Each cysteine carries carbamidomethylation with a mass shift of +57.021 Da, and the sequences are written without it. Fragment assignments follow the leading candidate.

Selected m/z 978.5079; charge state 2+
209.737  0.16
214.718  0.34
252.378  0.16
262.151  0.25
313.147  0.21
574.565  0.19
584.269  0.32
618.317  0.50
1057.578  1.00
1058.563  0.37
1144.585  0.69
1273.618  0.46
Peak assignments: 262.151: y2+ +SR, 618.317: y5+ +GK(+42.01)E, 1057.578: y9+, 1144.585: y10+ +S, 1273.618: y11+ +E, 313.147: PSQ internal
Peptide candidates:
- LLSGPSQESPQTLGK(+42.01)ESR (90%)
Formula: C82H138N24O31
Precursor mass error: +2.7 ppm
Cleavages seen: 5 of 17
Protein match: DNA-binding protein REPIN1 (REPIN1, Q9BWE0)
Protein positions: 19-36
Stretches of unproven order: L1-Q7, P10-L13, G14-E16, S17-R18

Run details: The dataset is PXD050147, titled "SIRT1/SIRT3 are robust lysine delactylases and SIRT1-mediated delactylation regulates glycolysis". The sample was taken from Homo sapiens. The study asks whether the sirtuins SIRT1 and SIRT3 remove lysine lactylation (Kla) and which proteins they target. Proteins from wild-type, SIRT1 knockout and SIRT3 knockout HepG2 cells were digested, and lactylated or acetylated peptides were enriched with pan-specific antibodies and quantified. Conditions of this sample: strain: HepG2; material: cells; health: hepatoblastoma; genotype: wild type; extract: lysine acetylation peptide enrichment (pan anti-Kac). Protease for the digest: trypsin. Data were collected with HCD fragmentation on Q Exactive HF.